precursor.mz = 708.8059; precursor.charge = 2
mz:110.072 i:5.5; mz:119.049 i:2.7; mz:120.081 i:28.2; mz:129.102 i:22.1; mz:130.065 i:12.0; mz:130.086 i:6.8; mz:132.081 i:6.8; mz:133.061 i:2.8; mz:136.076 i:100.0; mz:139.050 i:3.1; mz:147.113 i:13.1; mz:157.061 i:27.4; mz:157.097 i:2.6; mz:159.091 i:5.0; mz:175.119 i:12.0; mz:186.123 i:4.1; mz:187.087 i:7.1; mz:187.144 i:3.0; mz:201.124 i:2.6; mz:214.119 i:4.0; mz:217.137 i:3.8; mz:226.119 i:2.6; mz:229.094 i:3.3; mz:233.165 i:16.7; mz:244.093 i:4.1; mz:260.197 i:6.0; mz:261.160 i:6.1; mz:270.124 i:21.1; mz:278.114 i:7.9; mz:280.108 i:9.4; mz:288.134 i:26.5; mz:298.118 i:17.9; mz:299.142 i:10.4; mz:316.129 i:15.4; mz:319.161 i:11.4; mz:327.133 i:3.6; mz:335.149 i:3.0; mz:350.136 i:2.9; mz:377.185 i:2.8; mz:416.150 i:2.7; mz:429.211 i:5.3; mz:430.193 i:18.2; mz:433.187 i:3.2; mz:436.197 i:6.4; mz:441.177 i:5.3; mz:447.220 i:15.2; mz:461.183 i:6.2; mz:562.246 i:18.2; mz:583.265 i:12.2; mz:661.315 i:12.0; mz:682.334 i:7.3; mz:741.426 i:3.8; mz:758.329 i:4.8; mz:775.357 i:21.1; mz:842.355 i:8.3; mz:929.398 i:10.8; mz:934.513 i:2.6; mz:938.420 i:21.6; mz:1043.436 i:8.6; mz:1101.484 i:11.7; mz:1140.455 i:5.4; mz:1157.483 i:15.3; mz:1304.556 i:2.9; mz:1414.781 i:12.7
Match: EWYYNVDQGDK
Match confidence: 99%
Other contenders: n/a
Elemental formula: C64H85N15O22 | Theoretical neutral mass: 1415.5994 Da | Share of listed intensity explained: 55% | Backbone bonds with an ion: 8 of 10 | Precursor neutral mass: 1415.597 Da
Peak assignments: {"y1": 147.11, "y3": 319.16, "y4": 447.22, "y5": 562.25, "y6": 661.32, "y7": 775.36, "y8": 938.42, "y9": 1101.48, "b2": 316.13, "y1-H2O": 129.10, "y1-NH3": 130.09, "y4-H2O": 429.21, "y4-NH3": 430.19, "y7-NH3": 758.33, "b2-H2O": 298.12, "b3-H2O": 461.18, "a2": 288.13, "int NV-CO": 186.12, "int NV": 214.12, "int DQ": 244.09, "int YN": 278.11, "int YY": 327.13, "int YYN": 441.18, "immonium Y": 136.08, "immonium W": 159.09}

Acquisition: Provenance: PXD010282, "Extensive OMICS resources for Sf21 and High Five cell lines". The study covers Spodoptera frugiperda and Trichoplusia ni. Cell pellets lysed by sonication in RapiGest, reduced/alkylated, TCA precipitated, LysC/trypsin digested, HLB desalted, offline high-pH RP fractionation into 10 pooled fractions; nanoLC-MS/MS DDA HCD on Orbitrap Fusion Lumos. The digesting enzyme was trypsin. Multiply charged fragments may be listed at their singly charged m/z, since the data were charge-deconvoluted.